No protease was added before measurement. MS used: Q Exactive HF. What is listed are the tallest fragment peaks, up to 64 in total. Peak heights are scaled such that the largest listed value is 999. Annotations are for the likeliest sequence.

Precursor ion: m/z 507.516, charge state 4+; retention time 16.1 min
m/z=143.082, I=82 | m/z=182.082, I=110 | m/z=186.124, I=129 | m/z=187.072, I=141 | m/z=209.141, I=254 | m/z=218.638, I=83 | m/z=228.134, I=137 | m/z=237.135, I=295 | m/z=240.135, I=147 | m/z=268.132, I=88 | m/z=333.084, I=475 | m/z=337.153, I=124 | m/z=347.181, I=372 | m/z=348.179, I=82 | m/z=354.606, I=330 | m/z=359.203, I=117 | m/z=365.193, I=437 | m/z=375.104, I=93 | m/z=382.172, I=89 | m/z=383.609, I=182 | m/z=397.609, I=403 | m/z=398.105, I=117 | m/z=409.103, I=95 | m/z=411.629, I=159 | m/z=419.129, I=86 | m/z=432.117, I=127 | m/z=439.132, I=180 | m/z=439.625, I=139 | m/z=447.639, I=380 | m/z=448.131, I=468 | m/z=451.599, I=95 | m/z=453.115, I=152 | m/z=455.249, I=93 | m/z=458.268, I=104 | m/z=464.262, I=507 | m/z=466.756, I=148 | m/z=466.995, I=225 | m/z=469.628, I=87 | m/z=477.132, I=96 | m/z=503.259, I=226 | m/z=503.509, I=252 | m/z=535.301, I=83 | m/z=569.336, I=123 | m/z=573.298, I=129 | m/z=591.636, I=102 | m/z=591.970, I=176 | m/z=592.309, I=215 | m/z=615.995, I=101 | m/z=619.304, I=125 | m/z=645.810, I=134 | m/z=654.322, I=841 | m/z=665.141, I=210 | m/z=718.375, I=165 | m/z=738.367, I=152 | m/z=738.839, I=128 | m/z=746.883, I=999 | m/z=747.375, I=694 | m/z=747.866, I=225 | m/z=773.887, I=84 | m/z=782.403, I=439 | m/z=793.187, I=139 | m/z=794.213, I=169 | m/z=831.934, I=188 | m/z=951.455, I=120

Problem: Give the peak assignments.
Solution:
182.082 y1
186.124 int(GK)
209.141 a2
228.134 int(VQ)
237.135 b2
347.181 b3-H2O
348.179 b3-H2O+i
365.193 b3
464.262 b4
503.259 parent-NH3⁴⁺
503.509 parent-NH3⁴⁺+i
535.301 b5
615.995 b17³⁺
645.810 y11-NH3²⁺
654.322 y11²⁺
718.375 y12²⁺
738.367 y13-NH3²⁺
746.883 y13²⁺
747.375 y13²⁺+i
747.866 y13²⁺+2i
773.887 y14-NH3²⁺
782.403 y14²⁺
831.934 y15²⁺
951.455 y8

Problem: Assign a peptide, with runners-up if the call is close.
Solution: HVQVAGKAERPTARSEQY [99%]

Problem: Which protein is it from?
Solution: Rho GTPase-activating protein 6 (ARHGAP6, O43182), residues 823 to 840.